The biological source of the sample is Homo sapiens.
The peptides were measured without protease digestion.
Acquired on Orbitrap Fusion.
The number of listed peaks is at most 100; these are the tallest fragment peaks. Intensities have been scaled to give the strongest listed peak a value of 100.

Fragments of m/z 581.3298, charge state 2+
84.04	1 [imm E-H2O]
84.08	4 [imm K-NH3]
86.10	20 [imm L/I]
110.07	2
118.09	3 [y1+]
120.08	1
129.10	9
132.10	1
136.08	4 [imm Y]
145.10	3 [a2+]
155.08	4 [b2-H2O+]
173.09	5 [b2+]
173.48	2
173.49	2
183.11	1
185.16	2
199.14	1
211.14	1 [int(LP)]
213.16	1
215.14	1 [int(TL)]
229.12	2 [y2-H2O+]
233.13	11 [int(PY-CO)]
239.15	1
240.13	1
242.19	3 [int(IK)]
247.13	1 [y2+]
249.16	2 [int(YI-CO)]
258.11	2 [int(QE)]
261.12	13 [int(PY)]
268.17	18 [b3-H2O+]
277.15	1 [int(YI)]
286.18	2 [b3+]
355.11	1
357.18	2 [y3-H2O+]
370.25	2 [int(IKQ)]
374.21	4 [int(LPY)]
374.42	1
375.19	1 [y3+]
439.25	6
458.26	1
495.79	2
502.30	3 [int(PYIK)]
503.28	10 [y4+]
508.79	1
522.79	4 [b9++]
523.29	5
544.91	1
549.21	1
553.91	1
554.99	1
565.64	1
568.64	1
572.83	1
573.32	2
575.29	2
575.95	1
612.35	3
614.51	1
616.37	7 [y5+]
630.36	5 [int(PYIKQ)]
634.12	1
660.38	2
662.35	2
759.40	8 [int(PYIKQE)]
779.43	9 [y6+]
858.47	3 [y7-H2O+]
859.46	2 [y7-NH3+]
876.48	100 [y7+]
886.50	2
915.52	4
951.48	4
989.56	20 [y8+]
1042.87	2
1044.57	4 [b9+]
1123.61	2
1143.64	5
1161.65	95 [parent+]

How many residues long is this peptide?
Residue count: 10.

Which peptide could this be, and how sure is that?
ATLPYIKQEV
ID confidence: 0.99
Alternative assignments: none found

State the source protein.
DNA-directed RNA polymerase II subunit RPB2 (POLR2B, P30876), residues 258 to 267.

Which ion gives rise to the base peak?
That's y7+ at m/z 876.48, in other words the last 7 residues (PYIKQEV), charge 1+.

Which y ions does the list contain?
y1, y2, y3, y4, y5, y6, y7 and y8.

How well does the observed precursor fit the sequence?
The theoretical value, m/z 581.3293, yields a relative error of +0.8 ppm.